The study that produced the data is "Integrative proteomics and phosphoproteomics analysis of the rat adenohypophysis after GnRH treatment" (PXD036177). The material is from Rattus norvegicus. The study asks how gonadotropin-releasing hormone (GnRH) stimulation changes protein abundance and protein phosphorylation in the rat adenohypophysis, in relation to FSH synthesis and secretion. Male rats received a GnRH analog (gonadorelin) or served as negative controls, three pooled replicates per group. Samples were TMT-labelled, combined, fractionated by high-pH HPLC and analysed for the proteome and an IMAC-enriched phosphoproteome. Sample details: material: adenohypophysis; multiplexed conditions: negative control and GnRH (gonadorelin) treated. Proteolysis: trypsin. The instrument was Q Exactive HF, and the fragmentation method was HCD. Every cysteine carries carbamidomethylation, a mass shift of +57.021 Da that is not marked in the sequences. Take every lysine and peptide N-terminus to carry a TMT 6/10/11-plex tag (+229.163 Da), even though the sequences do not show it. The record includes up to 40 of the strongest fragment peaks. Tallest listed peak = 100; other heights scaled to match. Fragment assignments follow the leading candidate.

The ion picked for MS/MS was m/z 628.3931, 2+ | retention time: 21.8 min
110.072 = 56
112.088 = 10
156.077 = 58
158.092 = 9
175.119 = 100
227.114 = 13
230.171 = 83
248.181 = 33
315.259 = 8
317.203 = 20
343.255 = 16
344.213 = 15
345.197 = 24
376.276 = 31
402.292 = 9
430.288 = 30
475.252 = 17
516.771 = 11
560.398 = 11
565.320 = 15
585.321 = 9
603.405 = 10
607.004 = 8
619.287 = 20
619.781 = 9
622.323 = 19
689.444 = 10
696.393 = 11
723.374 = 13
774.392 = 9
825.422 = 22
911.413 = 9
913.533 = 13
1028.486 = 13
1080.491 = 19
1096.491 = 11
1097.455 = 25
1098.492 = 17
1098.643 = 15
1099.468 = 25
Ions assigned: imm H = 110.072, intact tag = 230.171, a1 = 315.259, b1 = 343.255, y1 = 376.276, a2 = 402.292, b2 = 430.288, y3 = 560.398, y4 = 689.444, b4 = 696.393, y6 = 913.533
Possible peptides:
- LSHEALK (98%)
PTMs: only the fixed ones; Chemical formula: C51[13C]8H100N12[15N]2O15; Calculated mass: 1254.7702 Da; Error: +1.2 ppm; Share of listed intensity explained: 32%; Bond coverage: 5 of 6; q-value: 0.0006; Species: Rattus norvegicus; Measured neutral mass: 1254.772 Da